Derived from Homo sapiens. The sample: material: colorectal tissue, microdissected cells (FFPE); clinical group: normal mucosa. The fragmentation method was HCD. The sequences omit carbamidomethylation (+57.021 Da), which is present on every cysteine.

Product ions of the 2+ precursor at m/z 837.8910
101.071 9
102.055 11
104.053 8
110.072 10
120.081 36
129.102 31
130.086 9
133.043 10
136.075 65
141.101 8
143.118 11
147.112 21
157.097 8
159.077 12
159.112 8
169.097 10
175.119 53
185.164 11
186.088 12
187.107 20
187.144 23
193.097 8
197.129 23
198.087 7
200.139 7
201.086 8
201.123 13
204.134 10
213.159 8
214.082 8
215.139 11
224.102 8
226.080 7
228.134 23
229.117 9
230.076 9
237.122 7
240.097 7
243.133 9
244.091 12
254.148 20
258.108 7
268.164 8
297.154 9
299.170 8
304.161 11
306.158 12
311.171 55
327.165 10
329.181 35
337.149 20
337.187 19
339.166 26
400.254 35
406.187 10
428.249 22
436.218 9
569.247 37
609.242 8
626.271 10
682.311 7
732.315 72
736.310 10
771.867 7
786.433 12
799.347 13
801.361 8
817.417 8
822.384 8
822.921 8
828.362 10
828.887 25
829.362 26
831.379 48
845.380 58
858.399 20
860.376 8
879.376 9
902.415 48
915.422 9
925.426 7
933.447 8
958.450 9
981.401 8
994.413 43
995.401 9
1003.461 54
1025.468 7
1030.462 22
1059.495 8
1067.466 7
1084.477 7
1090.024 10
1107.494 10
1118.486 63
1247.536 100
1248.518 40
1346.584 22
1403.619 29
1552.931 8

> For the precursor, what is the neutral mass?
1673.767 Da, obtained as 2 × (m/z − 1.00728).

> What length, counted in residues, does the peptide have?
14 residues.

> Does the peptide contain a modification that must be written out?
No, none to report.

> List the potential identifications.
SLRAEDTAVYYCAR (0.85)

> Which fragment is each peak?
102.06 (immonium E), 133.04 (immonium C(cam)), 136.08 (immonium Y), 175.12 (y1), 201.12 (b2), 406.19 (y3), 569.25 (y4), 732.32 (y5), 828.89 (prec-H2O^2), 831.38 (y6), 902.42 (y7), 1003.46 (y8), 1118.49 (y9), 1247.54 (y10)

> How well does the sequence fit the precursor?
The error is -9.4 ppm, given a calculated m/z of 837.8989.

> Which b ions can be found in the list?
b2.

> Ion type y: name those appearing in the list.
y1, y3, y4, y5, y6, y7, y8, y9 and y10.